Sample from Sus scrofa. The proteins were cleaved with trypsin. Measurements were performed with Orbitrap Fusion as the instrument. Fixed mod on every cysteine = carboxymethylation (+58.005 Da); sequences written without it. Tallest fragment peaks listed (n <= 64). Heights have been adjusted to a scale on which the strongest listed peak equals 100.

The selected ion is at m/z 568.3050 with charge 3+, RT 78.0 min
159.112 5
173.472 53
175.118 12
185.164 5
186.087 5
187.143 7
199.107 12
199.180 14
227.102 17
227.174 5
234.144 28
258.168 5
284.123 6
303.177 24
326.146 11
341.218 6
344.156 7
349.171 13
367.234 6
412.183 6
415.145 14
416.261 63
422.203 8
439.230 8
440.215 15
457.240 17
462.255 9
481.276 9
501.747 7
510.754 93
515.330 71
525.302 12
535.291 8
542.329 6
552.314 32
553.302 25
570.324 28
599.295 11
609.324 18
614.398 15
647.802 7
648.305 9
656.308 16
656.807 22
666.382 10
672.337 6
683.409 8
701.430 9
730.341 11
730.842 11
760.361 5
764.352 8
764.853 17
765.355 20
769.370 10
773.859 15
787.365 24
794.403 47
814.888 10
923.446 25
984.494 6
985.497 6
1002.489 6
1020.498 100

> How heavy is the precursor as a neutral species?
Neutral mass: 1701.893 Da; formula: (m/z − 1.00728) × 3.

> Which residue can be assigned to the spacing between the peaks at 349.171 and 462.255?
Gap: 113.084 | Match: leucine or isoleucine (L/I) | Residue mass: 113.084

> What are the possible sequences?
ILNASAIPEGQFIDSK
Match confidence: secure, 99%

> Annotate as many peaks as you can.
{"1020.50": "y9", "510.75": "y9++", "794.40": "y7", "552.31": "b6-H2O", "234.14": "y2", "570.32": "b6", "553.30": "b6-NH3", "923.45": "y8", "609.32": "y5", "227.10": "int PE", "199.18": "a2", "349.17": "y3", "199.11": "int PE-CO", "666.38": "b7-NH3", "462.26": "y4", "481.28": "b5-H2O", "683.41": "b7", "501.75": "y9-H2O++", "344.16": "int NASA", "542.33": "a6", "672.34": "int PEGQFI", "412.18": "int PEGQ", "1002.49": "y9-H2O", "341.22": "b3", "284.12": "int PEG", "186.09": "int NA", "227.17": "b2"}

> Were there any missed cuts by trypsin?
None present.